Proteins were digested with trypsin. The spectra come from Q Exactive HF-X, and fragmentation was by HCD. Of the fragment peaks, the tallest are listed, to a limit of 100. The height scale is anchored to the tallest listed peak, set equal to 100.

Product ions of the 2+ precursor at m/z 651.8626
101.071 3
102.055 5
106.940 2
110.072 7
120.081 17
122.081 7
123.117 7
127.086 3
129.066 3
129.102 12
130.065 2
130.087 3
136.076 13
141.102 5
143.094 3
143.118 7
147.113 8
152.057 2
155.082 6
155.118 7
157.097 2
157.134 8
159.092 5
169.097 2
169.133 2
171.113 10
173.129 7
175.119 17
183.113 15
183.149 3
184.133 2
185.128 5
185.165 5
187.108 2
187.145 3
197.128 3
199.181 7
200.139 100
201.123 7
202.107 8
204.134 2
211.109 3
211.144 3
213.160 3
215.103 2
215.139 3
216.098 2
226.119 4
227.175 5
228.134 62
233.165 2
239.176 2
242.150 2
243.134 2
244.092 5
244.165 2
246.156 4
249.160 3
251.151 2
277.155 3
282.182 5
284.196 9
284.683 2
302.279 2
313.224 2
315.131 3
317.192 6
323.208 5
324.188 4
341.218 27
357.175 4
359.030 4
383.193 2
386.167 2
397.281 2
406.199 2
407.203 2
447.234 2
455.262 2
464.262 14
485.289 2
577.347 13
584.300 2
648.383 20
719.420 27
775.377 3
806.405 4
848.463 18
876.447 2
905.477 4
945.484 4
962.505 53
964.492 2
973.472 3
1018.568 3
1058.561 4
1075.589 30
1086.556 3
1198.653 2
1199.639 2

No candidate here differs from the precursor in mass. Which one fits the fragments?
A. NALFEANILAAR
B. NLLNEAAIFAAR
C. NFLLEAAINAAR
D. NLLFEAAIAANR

B fits best. Matching the b and y ions to the spectrum gives 3 for A, 14 for B, 3 for C and 5 for D.

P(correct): 99%
Assigned peaks:
102.055,Imm-E
120.081,Imm-F
157.134,int AI-CO
175.119,y1
185.128,int AI
199.181,int LL-CO
200.139,a2
211.109,b2-NH3
216.098,int NE-CO
227.175,int LL
228.134,b2
244.092,int NE
246.156,y2
313.224,a3
315.131,int NEA
317.192,y3
323.208,b3-H2O
324.188,b3-NH3
341.218,b3
357.175,int LNE
386.167,int NEAA
447.234,y4-NH3
455.262,b4
464.262,y4
577.347,y5
584.300,b5
648.383,y6
719.420,y7
848.463,y8
945.484,y9-NH3
962.505,y9
1058.561,y10-NH3
1075.589,y10
Likely interfering peptide: AVILVSMDNLVK/2 at m/z 651.38, with y1 147.113, b2 171.113, b3 284.196, b4 397.281, y7 806.405, y8 905.477